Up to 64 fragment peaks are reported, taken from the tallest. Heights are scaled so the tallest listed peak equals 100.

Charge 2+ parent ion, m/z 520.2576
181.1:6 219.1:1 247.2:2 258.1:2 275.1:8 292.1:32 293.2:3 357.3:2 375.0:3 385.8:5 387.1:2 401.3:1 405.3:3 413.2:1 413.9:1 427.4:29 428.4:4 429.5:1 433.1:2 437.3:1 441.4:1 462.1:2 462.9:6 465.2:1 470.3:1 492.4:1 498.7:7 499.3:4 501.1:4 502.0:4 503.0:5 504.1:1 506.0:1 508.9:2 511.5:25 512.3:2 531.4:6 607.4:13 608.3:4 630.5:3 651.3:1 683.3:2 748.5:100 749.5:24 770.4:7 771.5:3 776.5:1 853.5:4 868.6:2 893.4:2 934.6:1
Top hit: YQPFEEVK
Match confidence: 0.99
Next best: none found
Calculated mass: 1038.5022 Da
Bonds covered: 2 of 7
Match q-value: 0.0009
Observed mass: 1038.501 Da
Fragment assignments:
748.5 y6
292.1 b2
893.4 b7
357.3 y3-H2O
275.1 b2-NH3
511.5 prec-H2O++
749.5 y6 isotope

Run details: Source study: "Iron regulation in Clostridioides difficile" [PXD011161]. The sample comes from Clostridioides difficile 050-P50-2011. Conditions of this sample: material: cells (cytoplasmic proteome); genotype: wild type; treatment: high iron; dose: 15 µM iron; time: exponential growth phase; medium: Clostridium difficile minimal medium (CDMM). Proteins were proteolysed with trypsin. Spectra were recorded on LTQ Orbitrap Elite using CID fragmentation. Fragment masses are of low resolution, good to about 0.5 m/z.